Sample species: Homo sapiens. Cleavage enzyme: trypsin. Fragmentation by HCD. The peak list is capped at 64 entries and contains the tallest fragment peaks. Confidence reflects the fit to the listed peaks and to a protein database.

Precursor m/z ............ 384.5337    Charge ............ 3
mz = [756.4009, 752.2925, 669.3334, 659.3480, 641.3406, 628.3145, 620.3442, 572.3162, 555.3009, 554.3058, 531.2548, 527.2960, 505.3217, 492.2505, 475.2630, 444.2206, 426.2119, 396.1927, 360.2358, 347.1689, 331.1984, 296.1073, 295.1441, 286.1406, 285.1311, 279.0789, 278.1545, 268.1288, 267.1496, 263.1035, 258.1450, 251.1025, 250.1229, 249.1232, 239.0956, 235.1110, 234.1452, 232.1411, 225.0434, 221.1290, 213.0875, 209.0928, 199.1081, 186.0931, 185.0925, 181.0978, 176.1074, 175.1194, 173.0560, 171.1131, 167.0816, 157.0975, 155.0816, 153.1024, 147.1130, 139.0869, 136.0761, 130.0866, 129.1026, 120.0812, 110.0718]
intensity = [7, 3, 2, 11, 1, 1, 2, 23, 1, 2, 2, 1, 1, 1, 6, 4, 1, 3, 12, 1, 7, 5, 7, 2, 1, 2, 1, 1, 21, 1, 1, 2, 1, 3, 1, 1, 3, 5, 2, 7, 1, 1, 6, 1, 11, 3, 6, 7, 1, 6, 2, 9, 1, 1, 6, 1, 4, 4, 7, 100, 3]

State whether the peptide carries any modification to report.
No, nothing to report.

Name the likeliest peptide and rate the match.
FFTPSPDGRK (0.99)

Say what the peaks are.
F immonium = 120.0812, y1-H2O = 129.1026, y1-NH3 = 130.0866, y1 = 147.1130, int. PS-CO = 157.0975, int. PS-H2O = 167.0816, int. TP-CO = 171.1131, int. DG = 173.0560, int. TP-H2O = 181.0978, int. PS = 185.0925, int. TP = 199.1081, int. PD = 213.0875, int. FT-CO = 221.1290, int. FT = 249.1232, a2 = 267.1496, int. TPS-H2O = 268.1288, int. TPS = 286.1406, b2 = 295.1441, y3 = 360.2358, b3 = 396.1927, int. PDGR = 426.2119, y4 = 475.2630, y5-H2O = 554.3058, y5 = 572.3162, y6-H2O = 641.3406, y6 = 659.3480, y7 = 756.4009

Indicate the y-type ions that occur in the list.
y1, y3, y4, y5, y6 and y7.

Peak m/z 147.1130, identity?
The ion observed at m/z 147.1130 is y1. It represents the last residue (K), charge 1+.

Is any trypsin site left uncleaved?
After R9; 1 in total.

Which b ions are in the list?
b2 and b3.